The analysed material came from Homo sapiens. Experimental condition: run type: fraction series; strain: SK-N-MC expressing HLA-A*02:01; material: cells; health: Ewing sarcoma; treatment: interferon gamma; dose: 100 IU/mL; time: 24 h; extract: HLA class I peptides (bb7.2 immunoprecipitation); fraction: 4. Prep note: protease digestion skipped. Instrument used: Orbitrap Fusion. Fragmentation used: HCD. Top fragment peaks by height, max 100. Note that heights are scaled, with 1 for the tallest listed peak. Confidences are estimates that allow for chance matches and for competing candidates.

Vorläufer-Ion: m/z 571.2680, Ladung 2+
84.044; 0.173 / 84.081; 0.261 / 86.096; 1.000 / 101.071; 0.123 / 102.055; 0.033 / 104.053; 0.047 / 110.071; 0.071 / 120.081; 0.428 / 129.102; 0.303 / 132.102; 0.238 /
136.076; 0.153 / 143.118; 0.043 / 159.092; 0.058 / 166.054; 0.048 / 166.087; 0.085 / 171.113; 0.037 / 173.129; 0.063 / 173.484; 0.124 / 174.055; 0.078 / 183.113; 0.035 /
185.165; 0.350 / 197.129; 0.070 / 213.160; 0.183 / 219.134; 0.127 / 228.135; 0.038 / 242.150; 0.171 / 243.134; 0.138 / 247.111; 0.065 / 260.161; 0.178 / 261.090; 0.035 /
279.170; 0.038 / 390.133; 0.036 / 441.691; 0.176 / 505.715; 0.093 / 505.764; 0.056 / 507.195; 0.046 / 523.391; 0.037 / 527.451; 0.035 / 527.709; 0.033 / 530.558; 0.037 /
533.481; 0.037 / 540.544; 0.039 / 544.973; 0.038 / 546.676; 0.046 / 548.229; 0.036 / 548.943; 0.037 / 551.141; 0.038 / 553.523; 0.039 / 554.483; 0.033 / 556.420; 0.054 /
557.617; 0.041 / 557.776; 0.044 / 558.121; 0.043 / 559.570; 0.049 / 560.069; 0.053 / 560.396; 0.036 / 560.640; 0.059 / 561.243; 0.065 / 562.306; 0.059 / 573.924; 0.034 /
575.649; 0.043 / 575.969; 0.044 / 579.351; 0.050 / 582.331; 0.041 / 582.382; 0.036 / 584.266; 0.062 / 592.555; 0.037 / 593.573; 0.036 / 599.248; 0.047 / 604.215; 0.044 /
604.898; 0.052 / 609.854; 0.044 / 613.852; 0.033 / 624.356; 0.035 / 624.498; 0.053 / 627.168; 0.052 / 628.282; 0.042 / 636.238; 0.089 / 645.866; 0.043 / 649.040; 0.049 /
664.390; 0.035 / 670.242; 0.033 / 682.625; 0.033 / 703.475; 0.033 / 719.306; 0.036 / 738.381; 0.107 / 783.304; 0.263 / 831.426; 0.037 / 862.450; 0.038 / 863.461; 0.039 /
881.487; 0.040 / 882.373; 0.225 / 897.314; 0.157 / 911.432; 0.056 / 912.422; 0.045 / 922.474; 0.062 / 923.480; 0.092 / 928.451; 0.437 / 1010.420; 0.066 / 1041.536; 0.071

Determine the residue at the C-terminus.
Leucine or isoleucine, L/I.

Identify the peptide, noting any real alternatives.
VM[Oxidation]MEEFVQL - very likely; or VMM[Oxidation]EEFVQL - long shot

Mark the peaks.
86.10 imm(L/I), 120.08 imm(F), 783.30 b(6), 132.10 y(1), 882.37 b(7), 260.16 y(2), 84.04 imm(E-18), 242.15 y(2)-18, 243.13 y(2)-17, 101.07 imm(Q), 636.24 b(5), 247.11 b(2), 104.05 imm(M), 507.20 b(4), 719.31 b(6)-64, 390.13 int(MEE), 183.11 b(2)-64, 102.06 imm(E)

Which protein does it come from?
Nucleolar pre-ribosomal-associated protein 1 (URB1, O60287), residues 488 to 496.

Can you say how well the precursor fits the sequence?
From the calculated m/z, 571.2670, an error of +1.7 ppm follows.